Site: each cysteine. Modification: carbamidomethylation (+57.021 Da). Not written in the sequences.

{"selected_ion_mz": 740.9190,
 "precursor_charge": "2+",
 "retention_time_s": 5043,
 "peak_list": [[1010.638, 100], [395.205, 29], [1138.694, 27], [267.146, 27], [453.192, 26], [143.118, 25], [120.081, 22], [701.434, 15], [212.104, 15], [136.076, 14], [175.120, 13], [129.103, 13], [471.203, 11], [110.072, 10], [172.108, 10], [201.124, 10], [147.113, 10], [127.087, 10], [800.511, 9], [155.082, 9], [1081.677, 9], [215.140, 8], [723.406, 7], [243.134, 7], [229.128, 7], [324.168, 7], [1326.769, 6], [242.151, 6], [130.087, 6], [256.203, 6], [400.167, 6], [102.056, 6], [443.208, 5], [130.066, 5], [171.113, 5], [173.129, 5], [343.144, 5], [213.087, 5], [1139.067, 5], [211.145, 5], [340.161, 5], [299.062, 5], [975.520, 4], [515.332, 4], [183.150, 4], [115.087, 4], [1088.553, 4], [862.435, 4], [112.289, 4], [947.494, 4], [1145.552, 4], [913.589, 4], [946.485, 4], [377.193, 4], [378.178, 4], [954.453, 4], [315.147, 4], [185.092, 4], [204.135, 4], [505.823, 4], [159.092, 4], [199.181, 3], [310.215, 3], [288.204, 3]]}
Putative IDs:
* GPGMGAPLVSVAVVAR | 0.99
Mods: none; Molecular formula: C65H113N19O18S; Precursor mass error: +0.2 ppm; Explained intensity: 52%; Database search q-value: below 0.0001; Protein: tRNA N6-adenosine threonylcarbamoyltransferase (OSGEP, Q9NPF4); Taxon: Homo sapiens
Peak identities: 175.120 [y1] | 515.332 [y5] | 701.434 [y7] | 913.589 [y9] | 1010.638 [y10] | 505.823 [y10^2] | 1081.677 [y11] | 1138.694 [y12] | 1326.769 [y14] | 155.082 [b2] | 212.104 [b3] | 343.144 [b4] | 400.167 [b5] | 471.203 [b6] | 229.128 [y2-NH3] | 453.192 [b6-H2O] | 127.087 [a2] | 315.147 [a4] | 443.208 [a6] | 143.118 [internal VA-CO] | 171.113 [internal VA] | 183.150 [internal PL-CO] | 211.145 [internal PL] | 310.215 [internal PLV]

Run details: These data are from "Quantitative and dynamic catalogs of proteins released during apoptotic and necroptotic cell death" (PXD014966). Sample organism: Homo sapiens. Sample conditions: time: 7 h; method: label-free. The digestion used trypsin. Peptide fragmentation: HCD.